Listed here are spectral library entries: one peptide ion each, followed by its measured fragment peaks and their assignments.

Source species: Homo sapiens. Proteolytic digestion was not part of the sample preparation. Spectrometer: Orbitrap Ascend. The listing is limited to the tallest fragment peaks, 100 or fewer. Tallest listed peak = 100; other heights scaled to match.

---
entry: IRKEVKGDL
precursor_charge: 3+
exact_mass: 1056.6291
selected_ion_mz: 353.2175
mzs: [110.071, 115.087, 119.049, 119.881, 120.081, 129.102, 132.102, 135.035, 136.076, 153.103, 159.076, 159.092, 159.587, 167.045, 181.098, 188.071, 199.108, 205.098, 209.092, 209.104, 227.114, 228.172, 230.606, 244.153, 253.166, 255.164, 261.829, 264.171, 268.177, 270.286, 279.672, 285.525, 289.628, 291.174, 298.140, 303.516, 309.521, 309.854, 312.138, 314.185, 315.859, 328.152, 329.853, 332.209, 337.860, 342.183, 378.252, 382.257, 394.728, 397.756, 398.288, 406.262, 427.782, 431.239, 432.249, 445.214, 446.220, 450.265, 454.772, 455.262, 460.207, 472.257, 487.300, 494.276, 497.302, 500.251, 527.331, 542.319, 558.339, 598.406, 623.266, 626.399, 650.360, 661.255, 754.491, 793.506, 870.502, 926.541, 944.554, 986.542, 1011.634, 1057.580]
intensities: [52, 7, 10, 5, 47, 97, 18, 9, 88, 6, 6, 10, 14, 7, 9, 10, 7, 5, 10, 10, 9, 9, 18, 7, 16, 11, 9, 10, 9, 7, 8, 8, 16, 5, 35, 6, 9, 14, 14, 13, 8, 19, 7, 9, 9, 8, 5, 14, 10, 5, 14, 25, 11, 15, 8, 16, 31, 8, 10, 9, 20, 14, 36, 11, 18, 29, 21, 8, 11, 17, 10, 17, 11, 8, 18, 37, 59, 100, 77, 90, 77, 51]
annotation: [null, null, null, null, null, null, "y1", null, null, null, null, null, null, null, null, null, null, null, null, null, null, null, null, null, "b2-NH3", "b4-H2O²⁺", null, "b4²⁺", null, null, null, null, null, null, null, null, null, null, null, null, null, null, null, null, null, null, null, null, "y7²⁺", null, "b3", "b7²⁺", null, null, "y4", null, null, null, "b8-H2O²⁺", "b8-NH3²⁺", null, null, null, null, null, null, "b4", null, null, "a5", null, "b5", null, null, "b6", "b7-H2O", null, "b8", "y8", null, null, null]
Confidence: 0.99

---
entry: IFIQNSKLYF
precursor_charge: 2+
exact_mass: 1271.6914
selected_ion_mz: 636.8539
mzs: [120.081, 129.102, 131.118, 133.061, 136.076, 166.086, 188.071, 216.134, 217.097, 225.123, 233.165, 242.150, 243.109, 249.159, 261.160, 277.155, 312.126, 312.167, 313.151, 329.150, 329.220, 330.176, 356.193, 374.244, 389.218, 391.270, 395.240, 410.240, 423.199, 424.183, 425.251, 440.224, 441.206, 441.728, 443.225, 443.261, 450.234, 458.235, 458.784, 483.774, 489.260, 492.226, 492.284, 502.303, 526.300, 535.302, 536.286, 553.309, 554.292, 570.329, 571.321, 578.326, 599.317, 606.326, 609.306, 616.344, 657.359, 666.395, 667.388, 684.404, 686.352, 689.360, 699.346, 701.369, 703.375, 706.391, 716.372, 717.355, 718.377, 734.386, 753.393, 754.383, 771.404, 813.463, 814.450, 819.475, 829.460, 830.445, 831.473, 843.420, 847.469, 864.431, 865.420, 881.452, 882.438, 899.463, 909.524, 916.566, 926.547, 944.557, 976.527, 977.505, 994.536, 1012.547, 1041.434, 1079.625, 1090.599, 1107.618, 1142.585, 1159.618]
intensities: [49, 8, 2, 2, 38, 20, 2, 3, 2, 3, 100, 8, 3, 5, 50, 3, 2, 2, 3, 17, 2, 5, 3, 6, 4, 1, 2, 3, 3, 3, 4, 2, 2, 2, 2, 7, 2, 4, 2, 2, 2, 2, 2, 2, 2, 2, 4, 5, 9, 6, 12, 1, 1, 10, 2, 3, 12, 8, 2, 17, 2, 3, 2, 1, 2, 3, 3, 7, 2, 12, 2, 1, 31, 3, 5, 7, 2, 3, 19, 2, 20, 2, 2, 9, 30, 29, 2, 2, 9, 46, 3, 4, 12, 62, 2, 5, 2, 11, 2, 14]
annotation: ["imm(F)", null, null, null, "imm(Y)", "y1", null, "int(SK)", null, null, "a2", "int(IQ)", "int(QN)", "int(LY-CO)", "b2", "int(LY)", null, "int(NSK-H2O)", null, "y2", "int(SKL)", "int(NSK)", "int(IQN)", "b3", "int(FIQ)", null, null, null, null, null, null, null, null, null, "int(IQNS)", "int(NSKL)", "y7²⁺", "int(QNSK)", null, null, null, null, "int(SKLY)", "b4", null, null, null, null, null, "y4", null, null, "b5-NH3", null, null, "b5", "y5", null, null, null, "b6-NH3", null, null, null, "b6", null, null, null, null, null, "y6-H2O", "y6-NH3", "y6", "b7-H2O", "b7-NH3", null, null, null, "b7", null, null, null, null, "y7-H2O", "y7-NH3", "y7", null, "a8", "b8-H2O", "b8", null, null, "y8-H2O", "y8", null, "a9", "b9-NH3", "b9", "y9-NH3", "y9"]
Confidence: 0.99

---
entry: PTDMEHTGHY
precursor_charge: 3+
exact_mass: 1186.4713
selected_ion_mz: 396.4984
mzs: [110.071, 119.049, 120.081, 129.066, 129.102, 135.035, 136.076, 140.071, 147.044, 156.077, 165.055, 167.082, 169.134, 170.060, 171.077, 171.113, 182.081, 185.092, 189.087, 195.088, 195.113, 199.108, 203.103, 217.082, 219.080, 221.103, 222.123, 234.099, 239.114, 240.134, 240.149, 247.659, 258.145, 261.091, 267.109, 278.125, 296.138, 301.129, 310.176, 314.133, 319.140, 330.112, 333.178, 341.124, 348.123, 363.156, 363.187, 369.193, 376.162, 382.153, 404.656, 421.208, 433.196, 439.219, 445.175, 462.244, 464.187, 465.182, 469.736, 470.227, 477.209, 489.709, 521.297, 536.713, 544.230, 552.304, 553.261, 570.289, 574.221, 586.227, 596.260, 614.223, 614.273, 638.350, 665.286, 677.363, 692.391, 693.278, 711.281, 725.303, 743.311, 763.470, 772.295, 780.303, 790.298, 791.464, 795.392, 808.307, 856.337, 863.345, 874.353, 874.468, 881.357, 909.349, 941.501, 978.410, 989.379, 1086.542, 1090.429, 1104.556]
intensities: [62, 9, 7, 4, 67, 7, 100, 22, 4, 4, 30, 5, 5, 6, 20, 20, 28, 16, 10, 11, 4, 3, 6, 18, 9, 4, 8, 4, 6, 57, 3, 5, 6, 4, 4, 6, 11, 5, 15, 16, 19, 4, 6, 4, 6, 5, 5, 8, 10, 4, 5, 15, 8, 11, 8, 4, 5, 5, 8, 12, 25, 5, 10, 9, 3, 7, 5, 4, 4, 5, 19, 4, 51, 28, 6, 9, 7, 4, 4, 14, 15, 11, 4, 16, 4, 11, 4, 5, 4, 22, 40, 15, 35, 10, 23, 15, 43, 18, 32, 82]
annotation: ["imm(H)", null, null, null, null, null, "imm(Y)", null, null, null, null, null, null, null, null, "a2", "y1", null, null, null, null, "b2", null, null, null, null, null, null, null, null, null, null, null, null, null, "int(HTG-H2O)", "int(HTG)", "y2-H2O", null, "b3", "y2", "int(TDM-H2O)", null, null, "int(TDM)", "y6-H2O²⁺", null, null, "y3", null, null, null, "int(HTGH)", null, "b4", null, null, null, null, null, "y4", null, null, "y9-H2O²⁺", null, null, null, null, "b5", null, "y5-H2O", null, "y5", null, null, null, null, null, "b6", "y6-H2O", "y6", null, null, null, null, null, null, null, "y7-H2O", null, "y7", null, null, null, null, null, "y8", null, "y9", null]
Confidence: 0.99